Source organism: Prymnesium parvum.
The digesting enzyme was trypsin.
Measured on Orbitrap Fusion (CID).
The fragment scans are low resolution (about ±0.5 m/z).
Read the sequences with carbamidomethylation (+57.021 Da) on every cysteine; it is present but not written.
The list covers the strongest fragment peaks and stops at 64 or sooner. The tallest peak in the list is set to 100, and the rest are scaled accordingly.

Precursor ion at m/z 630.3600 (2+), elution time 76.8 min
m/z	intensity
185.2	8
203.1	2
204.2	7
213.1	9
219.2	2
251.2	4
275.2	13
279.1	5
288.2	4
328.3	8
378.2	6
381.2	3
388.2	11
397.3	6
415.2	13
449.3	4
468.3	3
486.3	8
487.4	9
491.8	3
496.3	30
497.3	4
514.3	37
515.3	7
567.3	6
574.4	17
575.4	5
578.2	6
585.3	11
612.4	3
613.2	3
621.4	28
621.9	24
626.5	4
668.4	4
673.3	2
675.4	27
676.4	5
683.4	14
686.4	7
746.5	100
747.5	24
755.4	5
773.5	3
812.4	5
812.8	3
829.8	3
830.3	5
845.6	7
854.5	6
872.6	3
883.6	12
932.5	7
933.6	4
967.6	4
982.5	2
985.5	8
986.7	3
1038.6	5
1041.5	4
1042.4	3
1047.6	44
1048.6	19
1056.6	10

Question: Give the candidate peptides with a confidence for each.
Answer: LVDSVATSVLAGK [0.99]

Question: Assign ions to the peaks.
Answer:
- y2, 204.2
- y3, 275.2
- y4, 388.2
- y5, 487.4
- y6, 574.4
- y7, 675.4
- y8, 746.5
- y9, 845.6
- y10, 932.5
- y11, 1047.6
- b2, 213.1
- b3, 328.3
- b4, 415.2
- b5, 514.3
- b6, 585.3
- b7, 686.4
- b8, 773.5
- b10, 985.5
- b11, 1056.6
- b4-H2O, 397.3
- b5-H2O, 496.3
- b6-H2O, 567.3
- b7-H2O, 668.4
- b8-H2O, 755.4
- b9-H2O, 854.5
- b10-H2O, 967.6
- b11-H2O, 1038.6
- a2, 185.2
- a5, 486.3
- precursor-H2O²⁺, 621.4
- b5-H2O isotope, 497.3
- b5 isotope, 515.3
- y6 isotope, 575.4
- y7 isotope, 676.4
- y8 isotope, 747.5
- y10 isotope, 933.6
- b10 isotope, 986.7
- y11 isotope, 1048.6